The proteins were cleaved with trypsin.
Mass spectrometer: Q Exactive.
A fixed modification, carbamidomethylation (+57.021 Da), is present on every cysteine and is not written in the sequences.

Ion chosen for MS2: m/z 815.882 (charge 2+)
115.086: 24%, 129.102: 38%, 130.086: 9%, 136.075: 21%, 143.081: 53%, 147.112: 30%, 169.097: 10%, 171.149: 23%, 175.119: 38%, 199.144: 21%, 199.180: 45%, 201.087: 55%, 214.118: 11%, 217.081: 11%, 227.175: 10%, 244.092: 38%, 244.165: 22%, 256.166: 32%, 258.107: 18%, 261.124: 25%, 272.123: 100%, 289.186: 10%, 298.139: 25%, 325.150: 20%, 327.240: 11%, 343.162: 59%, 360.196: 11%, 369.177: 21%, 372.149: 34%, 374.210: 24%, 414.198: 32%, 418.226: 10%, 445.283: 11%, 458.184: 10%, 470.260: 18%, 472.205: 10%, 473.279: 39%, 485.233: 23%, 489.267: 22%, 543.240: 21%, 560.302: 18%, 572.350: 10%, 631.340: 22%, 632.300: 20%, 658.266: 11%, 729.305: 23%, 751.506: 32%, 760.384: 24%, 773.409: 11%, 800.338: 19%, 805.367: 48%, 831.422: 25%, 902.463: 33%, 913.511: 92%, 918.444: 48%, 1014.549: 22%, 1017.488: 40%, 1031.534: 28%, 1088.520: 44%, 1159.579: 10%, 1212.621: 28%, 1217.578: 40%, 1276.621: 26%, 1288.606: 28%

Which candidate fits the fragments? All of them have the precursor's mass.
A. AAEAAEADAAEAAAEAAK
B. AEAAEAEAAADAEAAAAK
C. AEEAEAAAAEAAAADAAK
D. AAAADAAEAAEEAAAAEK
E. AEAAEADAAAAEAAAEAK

The answer is A. The b and y ions that match come to 20 for A, 12 for B, 3 for C, 6 for D and 18 for E.

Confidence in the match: almost certain, 99%
Marked peaks:
* 115.09 = a2+
* 129.10 = y1-H2O+
* 130.09 = y1-NH3+
* 143.08 = b2+
* 147.11 = y1+
* 201.09 = int(AE)
* 214.12 = int(AAA)
* 258.11 = int(ADA)
* 272.12 = b3+
* 289.19 = y3+
* 325.15 = b4-H2O+
* 343.16 = b4+
* 414.20 = b5+
* 418.23 = y4+
* 489.27 = y5+
* 543.24 = b6+
* 560.30 = y6+
* 631.34 = y7+
* 729.31 = b8+
* 760.38 = y8+
* 800.34 = b9+
* 831.42 = y9+
* 902.46 = y10+
* 1017.49 = y11+
* 1088.52 = y12+
* 1217.58 = y13+
* 1288.61 = y14+
Likely interfering peptide: VVGVDM[Oxidation]TPTQIEVAR (2+), giving y1+ 175.12, b2+ 199.14, b3+ 256.17, b5+ 470.26, y8+ 913.51, y11+ 1276.62